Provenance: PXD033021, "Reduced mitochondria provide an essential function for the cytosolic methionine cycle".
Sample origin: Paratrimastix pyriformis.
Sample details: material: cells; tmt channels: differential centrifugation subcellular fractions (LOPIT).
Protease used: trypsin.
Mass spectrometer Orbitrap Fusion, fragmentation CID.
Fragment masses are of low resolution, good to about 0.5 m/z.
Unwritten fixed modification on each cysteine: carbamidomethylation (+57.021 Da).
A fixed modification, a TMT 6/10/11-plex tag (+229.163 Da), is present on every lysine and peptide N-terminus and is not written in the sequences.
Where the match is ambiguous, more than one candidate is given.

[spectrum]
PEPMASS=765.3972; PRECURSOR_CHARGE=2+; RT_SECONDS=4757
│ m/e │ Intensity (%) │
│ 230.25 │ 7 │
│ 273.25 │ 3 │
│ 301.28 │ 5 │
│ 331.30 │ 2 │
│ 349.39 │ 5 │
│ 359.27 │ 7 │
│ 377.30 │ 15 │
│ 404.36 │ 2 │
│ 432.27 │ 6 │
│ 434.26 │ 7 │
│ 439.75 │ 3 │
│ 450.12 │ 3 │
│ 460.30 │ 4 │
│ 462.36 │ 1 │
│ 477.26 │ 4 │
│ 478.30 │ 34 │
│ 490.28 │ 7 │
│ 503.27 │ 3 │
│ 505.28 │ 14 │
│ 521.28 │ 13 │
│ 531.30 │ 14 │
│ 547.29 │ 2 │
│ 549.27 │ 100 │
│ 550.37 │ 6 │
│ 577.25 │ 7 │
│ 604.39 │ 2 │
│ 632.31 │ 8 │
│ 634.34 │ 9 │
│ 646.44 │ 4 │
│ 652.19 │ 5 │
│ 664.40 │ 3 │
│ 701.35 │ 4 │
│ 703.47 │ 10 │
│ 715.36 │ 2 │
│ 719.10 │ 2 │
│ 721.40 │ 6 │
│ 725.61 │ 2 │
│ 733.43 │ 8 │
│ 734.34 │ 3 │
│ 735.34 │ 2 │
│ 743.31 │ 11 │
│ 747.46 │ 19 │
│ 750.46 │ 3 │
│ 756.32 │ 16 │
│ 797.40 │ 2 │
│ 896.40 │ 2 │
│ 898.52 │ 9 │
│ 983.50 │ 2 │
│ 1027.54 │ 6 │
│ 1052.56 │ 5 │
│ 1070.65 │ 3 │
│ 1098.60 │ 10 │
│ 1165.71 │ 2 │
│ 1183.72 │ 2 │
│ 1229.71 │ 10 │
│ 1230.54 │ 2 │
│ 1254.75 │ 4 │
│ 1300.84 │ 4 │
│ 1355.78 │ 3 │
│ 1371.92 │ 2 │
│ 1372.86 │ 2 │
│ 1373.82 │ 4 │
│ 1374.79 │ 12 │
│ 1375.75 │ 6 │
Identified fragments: {"a1": 273.25, "b1": 301.28, "a2": 404.36, "b2": 432.27, "y4": 460.30, "b3": 503.27, "y9-H2O(2+)": 505.28, "y5": 547.29, "a4": 604.39, "b4": 632.31, "y6": 634.34, "b5-H2O": 715.36, "b5": 733.43, "b5+i": 734.34, "prec-H2O(2+)": 756.32, "y7": 797.40, "b6": 896.40, "y8": 898.52, "b7": 983.50, "y9": 1027.54, "b8-H2O": 1052.56, "b8": 1070.65, "y10": 1098.60, "b9-H2O": 1165.71, "b9": 1183.72, "y11": 1229.71, "y11+i": 1230.54, "b10": 1254.75, "b11": 1355.78}
Possible identities:
* AMAETYSSLATR | 0.99
Elemental formula: C62[13C]4H109N16[15N]O22S
Monoisotopic mass: 1528.7758 Da
Error: +2.6 ppm
Bond coverage: 11 of 11
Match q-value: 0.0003
Species: Paratrimastix pyriformis
Measured neutral mass: 1528.780 Da
Residues the ladder does not order: none